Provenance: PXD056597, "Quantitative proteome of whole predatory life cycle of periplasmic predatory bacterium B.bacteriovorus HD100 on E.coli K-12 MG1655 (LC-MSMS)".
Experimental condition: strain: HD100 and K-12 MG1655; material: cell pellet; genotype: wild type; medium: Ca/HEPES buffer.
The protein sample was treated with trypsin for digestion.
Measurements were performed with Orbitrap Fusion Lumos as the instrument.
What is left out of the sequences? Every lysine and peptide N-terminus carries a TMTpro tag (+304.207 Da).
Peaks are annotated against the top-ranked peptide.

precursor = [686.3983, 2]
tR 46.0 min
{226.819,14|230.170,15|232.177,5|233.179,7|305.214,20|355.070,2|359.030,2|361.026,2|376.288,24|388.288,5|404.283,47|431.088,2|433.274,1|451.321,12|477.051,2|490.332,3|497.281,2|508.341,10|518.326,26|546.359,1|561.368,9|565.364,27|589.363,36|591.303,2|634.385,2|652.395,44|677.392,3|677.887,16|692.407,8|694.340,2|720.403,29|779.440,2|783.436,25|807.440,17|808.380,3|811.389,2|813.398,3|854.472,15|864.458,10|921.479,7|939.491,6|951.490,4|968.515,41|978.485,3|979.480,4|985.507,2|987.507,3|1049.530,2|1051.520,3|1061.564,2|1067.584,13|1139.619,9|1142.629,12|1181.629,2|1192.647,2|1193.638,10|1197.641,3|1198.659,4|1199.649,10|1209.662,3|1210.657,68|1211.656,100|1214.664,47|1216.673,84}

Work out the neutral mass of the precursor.
Neutral mass = 2 × (m/z − 1.00728) = 1370.782 Da.

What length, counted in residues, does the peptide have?
Length: 8 residues.

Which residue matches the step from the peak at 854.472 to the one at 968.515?
The gap equals 114.043 and corresponds to asparagine (N), which has a residue mass of 114.043.

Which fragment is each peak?
404.28 b1 | 652.40 y4 | 968.52 y7 | 589.36 b3 | 720.40 b4 | 565.36 y3 | 518.33 b2 | 783.44 y5 | 376.29 a1 | 305.21 tag ion | 807.44 b5 | 677.89 prec-NH3^2 | 854.47 y6 | 451.32 y1 | 508.34 y2 | 864.46 b6 | 561.37 a3 | 692.41 a4 | 921.48 b7 | 951.49 y7-NH3 | 677.39 prec-H2O^2 | 490.33 a2 | 779.44 a5 | 634.39 y4-H2O

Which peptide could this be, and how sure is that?
VNAMSGGK
Match probability: 99%

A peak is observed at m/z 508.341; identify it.
m/z 508.341: y2, the last 2 residues (GK), charge 1+.

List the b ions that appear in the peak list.
b1, b2, b3, b4, b5, b6 and b7.